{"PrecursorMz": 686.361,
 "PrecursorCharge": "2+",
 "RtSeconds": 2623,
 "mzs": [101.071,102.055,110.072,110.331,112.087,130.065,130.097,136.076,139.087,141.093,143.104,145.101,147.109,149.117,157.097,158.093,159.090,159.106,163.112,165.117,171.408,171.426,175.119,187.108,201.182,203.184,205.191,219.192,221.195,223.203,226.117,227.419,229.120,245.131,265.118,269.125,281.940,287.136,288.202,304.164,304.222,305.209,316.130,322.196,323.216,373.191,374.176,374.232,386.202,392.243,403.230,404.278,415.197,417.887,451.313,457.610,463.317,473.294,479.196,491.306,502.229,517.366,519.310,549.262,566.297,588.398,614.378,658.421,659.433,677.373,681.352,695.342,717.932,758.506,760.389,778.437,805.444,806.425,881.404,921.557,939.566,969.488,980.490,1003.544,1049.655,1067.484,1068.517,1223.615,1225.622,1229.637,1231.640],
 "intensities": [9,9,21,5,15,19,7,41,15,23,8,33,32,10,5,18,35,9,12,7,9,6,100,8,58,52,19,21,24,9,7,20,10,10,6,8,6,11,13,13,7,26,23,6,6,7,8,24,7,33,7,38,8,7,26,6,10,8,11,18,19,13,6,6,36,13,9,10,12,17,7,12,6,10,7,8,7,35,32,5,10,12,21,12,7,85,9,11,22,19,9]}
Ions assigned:
ion	m/z
y1	175.119
immonium Y	136.076
y4	566.297
immonium W	159.090
b4	806.425
b1	392.243
y6	881.404
y7	980.490
b2	491.306
y1-NH3	158.093
immonium R-NH3	112.087
y2	304.164
b5	969.488
y5	695.342
y2-NH3	287.136
a2	463.317
immonium E	102.055
int(VWE)	415.197
a4	778.437
b2-H2O	473.294
y3	403.230
y3-NH3	386.202
y4-NH3	549.262
Best candidate: [iTRAQ8plex]-SVWEYVER, 99%
Modified residues: an iTRAQ 8-plex tag on the N-terminus
Formula: C56[13C]7H94N15[15N]O18
Share of listed intensity explained: 33%
Bonds covered: 7 of 7
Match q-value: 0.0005
From protein: Myotubularin phosphatase domain-containing protein (LOC102188668, A0A452E4E4)
Organism: Capra hircus
Precursor neutral mass: 1370.707 Da

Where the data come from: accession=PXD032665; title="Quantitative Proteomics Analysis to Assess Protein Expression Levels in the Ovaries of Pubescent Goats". The material is from Capra hircus. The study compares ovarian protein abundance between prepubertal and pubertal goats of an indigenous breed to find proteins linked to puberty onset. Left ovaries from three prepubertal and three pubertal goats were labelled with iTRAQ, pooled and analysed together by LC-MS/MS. Experimental condition: strain: Anhui white goat; material: ovary; itraq mix: prepubertal and pubertal ovaries. Digestion protease: trypsin. Spectra from Q Exactive HF.